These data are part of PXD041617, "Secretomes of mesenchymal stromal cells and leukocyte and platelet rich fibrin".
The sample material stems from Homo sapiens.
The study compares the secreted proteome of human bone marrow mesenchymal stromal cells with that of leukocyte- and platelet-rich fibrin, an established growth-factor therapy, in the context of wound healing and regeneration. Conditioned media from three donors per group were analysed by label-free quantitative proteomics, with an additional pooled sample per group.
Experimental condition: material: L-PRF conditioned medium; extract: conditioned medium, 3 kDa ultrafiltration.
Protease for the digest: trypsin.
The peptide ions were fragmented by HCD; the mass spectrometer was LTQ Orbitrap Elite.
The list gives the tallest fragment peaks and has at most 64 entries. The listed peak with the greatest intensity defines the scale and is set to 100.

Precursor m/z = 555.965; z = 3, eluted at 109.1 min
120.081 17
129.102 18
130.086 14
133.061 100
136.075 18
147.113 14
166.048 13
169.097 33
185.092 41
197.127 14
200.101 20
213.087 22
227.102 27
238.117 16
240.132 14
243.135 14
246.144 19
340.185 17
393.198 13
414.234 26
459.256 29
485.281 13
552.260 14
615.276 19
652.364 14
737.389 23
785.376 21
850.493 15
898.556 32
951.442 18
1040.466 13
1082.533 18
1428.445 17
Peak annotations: 133.061 (y1+ +N), 246.144 (y2+ +L), 414.234 (y4+ +PA), 615.276 (b6+), 785.376 (b8+ +VA), 1082.533 (b11+ +PSL), 951.442 (b10-H2O+), 240.132 (internal APA)
Assignment: QGQETAVAPSLVAPALN (good)
Molecular formula: C72H120N20O25
Calculated monoisotopic mass: 1664.8733 Da
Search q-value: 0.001
From protein: Microtubule-associated protein RP/EB family member 1 (MAPRE1, Q15691)
Position in protein: 131-147
Order not fixed by the main ion series: Q1-A6, V7-A8, P9-L11, V12-A13, P14-A15